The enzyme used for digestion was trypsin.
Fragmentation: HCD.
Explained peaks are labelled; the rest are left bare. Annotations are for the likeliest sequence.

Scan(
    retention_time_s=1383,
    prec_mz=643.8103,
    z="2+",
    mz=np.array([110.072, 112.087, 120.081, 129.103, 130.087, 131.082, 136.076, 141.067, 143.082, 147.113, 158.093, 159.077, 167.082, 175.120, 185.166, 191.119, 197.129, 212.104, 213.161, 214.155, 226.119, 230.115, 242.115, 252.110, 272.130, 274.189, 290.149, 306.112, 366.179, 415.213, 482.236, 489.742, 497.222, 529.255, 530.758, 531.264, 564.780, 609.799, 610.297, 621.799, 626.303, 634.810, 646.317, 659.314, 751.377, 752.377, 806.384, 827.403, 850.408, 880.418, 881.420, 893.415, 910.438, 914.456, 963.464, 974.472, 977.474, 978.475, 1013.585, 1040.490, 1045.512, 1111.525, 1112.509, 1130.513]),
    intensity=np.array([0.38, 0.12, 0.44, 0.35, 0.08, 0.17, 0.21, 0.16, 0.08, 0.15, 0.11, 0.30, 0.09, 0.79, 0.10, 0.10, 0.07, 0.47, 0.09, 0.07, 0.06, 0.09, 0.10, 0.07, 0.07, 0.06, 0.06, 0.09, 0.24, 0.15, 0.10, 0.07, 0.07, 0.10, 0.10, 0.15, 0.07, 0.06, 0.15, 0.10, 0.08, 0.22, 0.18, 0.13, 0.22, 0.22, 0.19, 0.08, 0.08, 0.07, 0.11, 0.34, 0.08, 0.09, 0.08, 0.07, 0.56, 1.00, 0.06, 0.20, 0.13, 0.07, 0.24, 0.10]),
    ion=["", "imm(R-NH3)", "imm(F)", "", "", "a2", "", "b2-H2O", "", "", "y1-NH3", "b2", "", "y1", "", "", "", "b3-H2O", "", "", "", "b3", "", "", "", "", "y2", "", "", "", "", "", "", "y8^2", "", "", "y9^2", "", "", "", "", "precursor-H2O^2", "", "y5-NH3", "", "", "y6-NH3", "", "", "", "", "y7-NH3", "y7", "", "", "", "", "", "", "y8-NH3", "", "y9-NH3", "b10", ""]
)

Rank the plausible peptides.
GTAFSFTERDR
Posterior probability: 0.99

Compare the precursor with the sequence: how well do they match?
That is an error of +0.7 ppm, since the calculated m/z is 643.8098.